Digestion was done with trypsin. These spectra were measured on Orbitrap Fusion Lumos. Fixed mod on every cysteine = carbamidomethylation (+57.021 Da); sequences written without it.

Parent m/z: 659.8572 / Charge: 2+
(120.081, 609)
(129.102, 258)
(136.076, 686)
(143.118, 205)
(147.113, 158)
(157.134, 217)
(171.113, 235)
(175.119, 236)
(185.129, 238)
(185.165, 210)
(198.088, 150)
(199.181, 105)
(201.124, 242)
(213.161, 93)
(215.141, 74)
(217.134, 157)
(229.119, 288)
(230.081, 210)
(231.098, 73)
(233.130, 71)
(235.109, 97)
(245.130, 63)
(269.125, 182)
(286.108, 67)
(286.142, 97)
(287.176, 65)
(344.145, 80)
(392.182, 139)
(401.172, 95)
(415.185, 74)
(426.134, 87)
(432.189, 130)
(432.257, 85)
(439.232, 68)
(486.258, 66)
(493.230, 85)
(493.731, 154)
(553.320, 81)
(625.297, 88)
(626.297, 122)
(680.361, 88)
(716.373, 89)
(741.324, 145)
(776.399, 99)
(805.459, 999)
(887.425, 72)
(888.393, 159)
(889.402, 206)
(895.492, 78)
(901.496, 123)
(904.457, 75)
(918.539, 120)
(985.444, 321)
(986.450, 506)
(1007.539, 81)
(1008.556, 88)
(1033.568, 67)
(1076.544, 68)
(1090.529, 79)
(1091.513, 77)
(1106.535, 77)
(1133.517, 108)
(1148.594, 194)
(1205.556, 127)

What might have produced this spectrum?
AVDDLPYLGSLR
P(correct): 99%
Other candidates: none found

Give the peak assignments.
mz,ion
136.076,immonium Y
143.118,a2
171.113,b2
175.119,y1
286.142,b3
344.145,DDL internal
432.257,y4
805.459,y7
918.539,y8
1033.568,y9
1148.594,y10

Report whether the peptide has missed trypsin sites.
No.